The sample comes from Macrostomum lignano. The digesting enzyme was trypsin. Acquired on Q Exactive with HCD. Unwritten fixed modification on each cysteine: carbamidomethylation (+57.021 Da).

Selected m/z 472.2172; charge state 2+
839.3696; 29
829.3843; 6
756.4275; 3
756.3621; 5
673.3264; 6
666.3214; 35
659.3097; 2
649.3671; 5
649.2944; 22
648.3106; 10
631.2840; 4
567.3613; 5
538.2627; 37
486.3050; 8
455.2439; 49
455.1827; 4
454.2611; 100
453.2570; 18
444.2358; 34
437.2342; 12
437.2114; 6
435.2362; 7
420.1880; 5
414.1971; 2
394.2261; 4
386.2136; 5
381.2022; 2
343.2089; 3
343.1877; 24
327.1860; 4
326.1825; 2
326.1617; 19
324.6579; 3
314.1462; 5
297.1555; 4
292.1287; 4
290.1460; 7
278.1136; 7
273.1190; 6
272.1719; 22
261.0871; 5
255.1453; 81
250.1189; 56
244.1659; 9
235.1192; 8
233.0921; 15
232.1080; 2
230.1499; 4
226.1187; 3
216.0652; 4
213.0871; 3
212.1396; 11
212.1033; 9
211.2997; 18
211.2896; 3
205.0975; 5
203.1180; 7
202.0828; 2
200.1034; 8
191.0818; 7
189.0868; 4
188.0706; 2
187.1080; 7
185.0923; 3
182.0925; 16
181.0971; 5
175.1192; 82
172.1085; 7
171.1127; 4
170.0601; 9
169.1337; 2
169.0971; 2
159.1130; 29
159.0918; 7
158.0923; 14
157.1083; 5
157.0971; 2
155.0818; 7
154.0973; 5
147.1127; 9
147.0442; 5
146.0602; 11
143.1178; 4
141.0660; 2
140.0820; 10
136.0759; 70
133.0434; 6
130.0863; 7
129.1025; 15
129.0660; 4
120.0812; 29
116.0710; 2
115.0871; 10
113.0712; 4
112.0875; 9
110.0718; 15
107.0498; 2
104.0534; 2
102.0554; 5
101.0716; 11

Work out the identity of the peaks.
y1	175.1192
y2	290.1460
y3	437.2114
y4	538.2627
y5	666.3214
y6	829.3843
b2	278.1136
y1-H2O	157.1083
y1-NH3	158.0923
y2-NH3	273.1190
y3-NH3	420.1880
y5-H2O	648.3106
y5-NH3	649.2944
y5-H2O^2	324.6579
b2-NH3	261.0871
a2	250.1189
Imm-Q	101.0716
Imm-R-NH3	112.0875
Imm-F	120.0812
Imm-Y	136.0759

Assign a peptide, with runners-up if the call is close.
NYQTFDR
Probability: 0.99